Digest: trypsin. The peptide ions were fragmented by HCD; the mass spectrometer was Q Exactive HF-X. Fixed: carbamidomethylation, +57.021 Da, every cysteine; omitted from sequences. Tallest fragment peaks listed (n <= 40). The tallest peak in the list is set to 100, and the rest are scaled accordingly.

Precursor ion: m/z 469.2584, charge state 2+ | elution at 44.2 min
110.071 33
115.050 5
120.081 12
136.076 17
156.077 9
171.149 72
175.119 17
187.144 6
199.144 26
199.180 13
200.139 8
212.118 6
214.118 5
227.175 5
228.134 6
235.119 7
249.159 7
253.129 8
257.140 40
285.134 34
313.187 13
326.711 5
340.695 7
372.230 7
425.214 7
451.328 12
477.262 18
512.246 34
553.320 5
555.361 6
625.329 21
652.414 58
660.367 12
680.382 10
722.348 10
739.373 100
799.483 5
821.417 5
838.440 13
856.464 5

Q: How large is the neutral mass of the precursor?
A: Taking the proton mass 1.00728 off the m/z and then multiplying by 2 gives 936.502 Da.

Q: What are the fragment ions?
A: 175.119 [y(1) +R] | 425.214 [y(3) +SY] | 512.246 [y(4) +S] | 625.329 [y(5) +L] | 739.373 [y(6) +N] | 838.440 [y(7) +V] | 199.144 [b(2) +VV] | 313.187 [b(3) +N] | 722.348 [y(6)-NH3] | 821.417 [y(7)-NH3] | 171.149 [a(2)] | 200.139 [internal-NL-CO] | 214.118 [internal-VN] | 228.134 [internal-NL] | 136.076 [immonium Y]

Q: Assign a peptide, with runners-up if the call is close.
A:
1. VVNLSSYR	99%

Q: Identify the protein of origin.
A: Nucleolar protein 56 (A0A0F7SEX7), residues 282 to 289.

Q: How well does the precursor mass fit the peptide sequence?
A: The mass error is -0.7 ppm, as the calculated m/z is 469.2587.

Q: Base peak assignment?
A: The ion observed at m/z 739.373 is y(6). It represents the last 6 residues (NLSSYR), charge 1+.

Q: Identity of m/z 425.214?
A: m/z 425.214 is identified as y(3), representing the last 3 residues (SYR), charge 1+.